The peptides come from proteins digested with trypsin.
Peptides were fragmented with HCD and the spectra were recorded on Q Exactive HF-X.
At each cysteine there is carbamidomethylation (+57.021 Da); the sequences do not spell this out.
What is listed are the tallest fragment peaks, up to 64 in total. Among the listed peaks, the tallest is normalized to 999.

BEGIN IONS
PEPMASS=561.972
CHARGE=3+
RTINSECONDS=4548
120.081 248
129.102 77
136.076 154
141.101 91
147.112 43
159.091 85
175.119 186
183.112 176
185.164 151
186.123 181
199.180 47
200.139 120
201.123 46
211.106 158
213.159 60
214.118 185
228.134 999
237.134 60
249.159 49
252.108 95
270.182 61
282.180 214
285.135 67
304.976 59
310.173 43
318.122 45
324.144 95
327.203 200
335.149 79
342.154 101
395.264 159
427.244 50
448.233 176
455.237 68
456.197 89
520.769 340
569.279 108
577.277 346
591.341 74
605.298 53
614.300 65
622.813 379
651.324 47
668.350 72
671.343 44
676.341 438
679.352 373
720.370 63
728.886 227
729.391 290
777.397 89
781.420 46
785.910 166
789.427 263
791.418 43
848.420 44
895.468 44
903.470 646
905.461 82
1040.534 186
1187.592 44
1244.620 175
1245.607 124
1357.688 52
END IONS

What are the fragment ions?
b2 (228.134), y7 (903.470), y5 (676.341), y10^2+ (622.813), y11^2+ (679.352), y4 (577.277), y8^2+ (520.769), y12^2+ iso1 (729.391), y6 (789.427), imm. F (120.081), y12^2+ (728.886), b3 (327.203), y1 (175.119), y8 (1040.534), internal NV (214.118), internal NV-CO (186.123), y3 (448.233), y10 (1244.620), y13^2+ (785.910), b2-NH3 (211.106), internal VI-CO (185.164), a2 (200.139), internal GFH (342.154), internal HN (252.108), internal GFHN (456.197), y13-NH3^2+ (777.397), y2 (335.149), internal IGFH (455.237), internal FH (285.135), y10-NH3^2+ (614.300), y12-NH3^2+ (720.370), internal VIG (270.182), internal VI (213.159), y11 (1357.688), b7 (781.420), y2-NH3 (318.122), b8 (895.468), y9 (1187.592), b3-NH3 (310.173)

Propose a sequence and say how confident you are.
INVIGFHNIVELCR (99%)